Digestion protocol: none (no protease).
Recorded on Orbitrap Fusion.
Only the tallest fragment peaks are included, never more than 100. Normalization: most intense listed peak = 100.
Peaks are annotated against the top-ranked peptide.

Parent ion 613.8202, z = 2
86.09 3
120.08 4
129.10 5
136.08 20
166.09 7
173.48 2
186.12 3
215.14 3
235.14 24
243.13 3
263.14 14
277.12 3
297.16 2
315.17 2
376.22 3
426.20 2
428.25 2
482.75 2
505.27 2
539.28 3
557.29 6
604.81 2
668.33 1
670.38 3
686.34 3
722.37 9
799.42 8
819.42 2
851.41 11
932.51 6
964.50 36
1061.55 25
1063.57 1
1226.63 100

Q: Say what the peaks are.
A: 166.09 -> y1 +F, 722.37 -> y6, 851.41 -> y7 +E, 964.50 -> y8 +L, 482.75 -> y8++, 1063.57 -> y9 +V, 263.14 -> b2 +YV, 376.22 -> b3 +L, 505.27 -> b4 +E, 819.42 -> b7 +GKE, 932.51 -> b8 +L, 1061.55 -> b9 +E, 277.12 -> y2-H2O, 235.14 -> a2, 604.81 -> p-H2O++, 1226.63 -> p, 186.12 -> int. GK, 215.14 -> int. LE-CO, 243.13 -> int. LE, 297.16 -> int. EGK-H2O, 315.17 -> int. EGK, 428.25 -> int. LEGK, 86.09 -> Imm-L/I, 120.08 -> Imm-F, 136.08 -> Imm-Y

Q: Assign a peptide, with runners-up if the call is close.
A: YVLEGKELEF (secure, 99%)